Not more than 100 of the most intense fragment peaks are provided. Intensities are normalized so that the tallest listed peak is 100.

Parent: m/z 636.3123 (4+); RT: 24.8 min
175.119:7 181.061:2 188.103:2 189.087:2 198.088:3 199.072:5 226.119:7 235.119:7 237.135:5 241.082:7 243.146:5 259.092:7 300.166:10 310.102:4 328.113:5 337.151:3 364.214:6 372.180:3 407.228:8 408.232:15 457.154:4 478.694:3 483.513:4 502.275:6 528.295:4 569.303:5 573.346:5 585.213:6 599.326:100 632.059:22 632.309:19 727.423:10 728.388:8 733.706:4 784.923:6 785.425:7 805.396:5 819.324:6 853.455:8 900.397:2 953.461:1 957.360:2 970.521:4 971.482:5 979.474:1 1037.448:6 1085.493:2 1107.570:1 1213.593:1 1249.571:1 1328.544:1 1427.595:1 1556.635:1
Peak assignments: y1 +R at 175.119; y5 at 502.275; y6 +P at 599.326; y6^2 at 300.166; y7 +K at 727.423; y7^2 at 364.214; y7^3 at 243.146; y13^2 at 728.388; y14^2 +L at 784.923; y15^2 +H at 853.455; y15^3 at 569.303; y17^2 +PH at 970.521; y21^3 at 805.396; b2-H2O at 198.088; b2-NH3 at 199.072; b3-NH3 at 328.113; b4-NH3 at 457.154; b5-H2O at 585.213; b7-H2O at 819.324; b8-NH3 at 957.360; b8-H2O^2 at 478.694; b11-NH3 at 1328.544; b12-NH3 at 1427.595; b13-NH3 at 1556.635; a2 at 188.103; precursor-NH3^4 at 632.059; int. PH at 235.119; int. EE-H2O at 241.082; int. EE at 259.092; int. PHH at 372.180; precursor-NH3^4 13C at 632.309; y14^2 13C at 785.425
Match: QSEEEPHHLEEVENKKPGGNVR
Est. probability: 0.90
Next best: -
PTMs: none; Calculated mass: 2541.2208 Da; Intensity explained: 77%; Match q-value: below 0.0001; Organism: Mus musculus; Observed mass: 2541.220 Da; Residues whose order the peaks leave open: S2-E5, P6-H7, E10-K15, G18-V21

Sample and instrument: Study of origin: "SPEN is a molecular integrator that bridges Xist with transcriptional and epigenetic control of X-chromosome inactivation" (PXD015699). The sample is from Mus musculus. Experimental condition: material: nuclear extract; extract: GFP-trap immunoprecipitate. The proteins underwent trypsin digestion. Instrument and fragmentation method: Q Exactive HF-X, HCD.